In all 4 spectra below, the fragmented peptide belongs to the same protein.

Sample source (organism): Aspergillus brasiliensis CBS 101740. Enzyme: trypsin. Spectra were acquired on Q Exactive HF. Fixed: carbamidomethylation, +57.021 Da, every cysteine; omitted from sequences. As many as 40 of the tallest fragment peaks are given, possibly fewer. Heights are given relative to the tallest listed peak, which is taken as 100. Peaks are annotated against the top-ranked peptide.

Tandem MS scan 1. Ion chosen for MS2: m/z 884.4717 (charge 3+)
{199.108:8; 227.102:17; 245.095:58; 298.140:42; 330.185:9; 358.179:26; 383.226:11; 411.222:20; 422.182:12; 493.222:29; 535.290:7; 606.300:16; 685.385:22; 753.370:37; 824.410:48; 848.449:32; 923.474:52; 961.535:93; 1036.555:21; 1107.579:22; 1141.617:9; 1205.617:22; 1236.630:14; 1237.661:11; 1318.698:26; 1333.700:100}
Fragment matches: 199.108 is internal-PE-CO | 227.102 is internal-PE | 245.095 is internal-PM(ox) | 298.140 is internal-PEA | 358.179 is internal-LPM(ox) | 411.222 is internal-IPEA | 422.182 is y3 | 493.222 is y4 | 606.300 is y5 | 685.385 is b7 | 753.370 is y6 | 824.410 is y7 | 848.449 is b8 | 923.474 is y8 | 961.535 is b9 | 1036.555 is y9 | 1107.579 is y10 | 1141.617 is b11-CH4SO | 1205.617 is b11 | 1236.630 is y11 | 1318.698 is b12 | 1333.700 is y12
Possible identities: {"KGDTVAIYLPM(ox)IPEAIVAFLACSR": "99%"}

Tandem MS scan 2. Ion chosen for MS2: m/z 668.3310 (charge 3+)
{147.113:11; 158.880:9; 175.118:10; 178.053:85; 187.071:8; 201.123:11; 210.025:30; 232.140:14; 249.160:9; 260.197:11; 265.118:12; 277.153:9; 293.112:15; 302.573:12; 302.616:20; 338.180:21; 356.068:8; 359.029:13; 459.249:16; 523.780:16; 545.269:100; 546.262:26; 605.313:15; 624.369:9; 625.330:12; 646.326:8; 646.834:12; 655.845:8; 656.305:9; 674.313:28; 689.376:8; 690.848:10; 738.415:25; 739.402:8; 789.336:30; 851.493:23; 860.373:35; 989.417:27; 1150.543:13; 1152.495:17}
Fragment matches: 175.118 is y1 | 187.071 is internal-AD | 232.140 is y2 | 249.160 is internal-IY-CO | 265.118 is internal-YE-CO | 277.153 is internal-IY | 293.112 is internal-YE | 545.269 is y5 | 624.369 is internal-PDKVAI | 625.330 is b6 | 656.305 is y6-H2O | 674.313 is y6 | 738.415 is b7 | 789.336 is y7 | 851.493 is b8 | 860.373 is y8 | 989.417 is y9
Possible identities: {"NPDKVAIIYEADEPSEGR": "99%"}

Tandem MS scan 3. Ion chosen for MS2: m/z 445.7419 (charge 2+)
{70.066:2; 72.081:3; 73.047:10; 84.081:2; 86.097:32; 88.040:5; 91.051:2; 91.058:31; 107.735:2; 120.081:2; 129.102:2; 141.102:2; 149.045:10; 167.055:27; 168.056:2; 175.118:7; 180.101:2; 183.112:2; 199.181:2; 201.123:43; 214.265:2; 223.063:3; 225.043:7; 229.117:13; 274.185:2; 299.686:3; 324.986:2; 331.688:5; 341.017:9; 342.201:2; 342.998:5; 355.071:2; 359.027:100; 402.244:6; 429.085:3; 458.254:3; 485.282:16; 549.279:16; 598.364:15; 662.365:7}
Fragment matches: 72.081 is imm(V) | 86.097 is imm(L/I) | 88.040 is a1 | 175.118 is y1 | 201.123 is a2 | 229.117 is b2 | 274.185 is y2 | 299.686 is y5-CH4SO²⁺ | 331.688 is y5²⁺ | 342.201 is b3 | 402.244 is y3 | 485.282 is y4-CH4SO | 549.279 is y4 | 598.364 is y5-CH4SO | 662.365 is y5
Possible identities: {"DLIM(ox)QVR": "99%"}

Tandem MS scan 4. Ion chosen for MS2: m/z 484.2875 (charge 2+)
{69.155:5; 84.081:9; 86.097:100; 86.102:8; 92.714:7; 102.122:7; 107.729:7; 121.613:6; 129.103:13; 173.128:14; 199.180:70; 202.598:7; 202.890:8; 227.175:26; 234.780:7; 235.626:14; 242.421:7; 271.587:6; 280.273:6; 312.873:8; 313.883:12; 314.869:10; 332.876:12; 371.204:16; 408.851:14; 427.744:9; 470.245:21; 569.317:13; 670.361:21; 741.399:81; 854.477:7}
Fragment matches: 86.097 is imm(L/I) | 199.180 is a2 | 227.175 is b2 | 235.626 is y4²⁺ | 371.204 is y7²⁺ | 427.744 is y8²⁺ | 470.245 is y4 | 569.317 is y5 | 670.361 is y6 | 741.399 is y7 | 854.477 is y8
Possible identities: {"IIATVHASR": "99%"}

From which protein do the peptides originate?
Acetyl-coenzyme A synthetase (ASPBRDRAFT_43884, A0A1L9UH34).

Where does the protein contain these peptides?
NPDKVAIIYEADEPSEGR (109-126), KGDTVAIYLPMIPEAIVAFLACSR (151-174), DLIMQVR (597-603), IIATVHASR (660-668).

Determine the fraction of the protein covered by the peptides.
58 of its 670 residues (9%).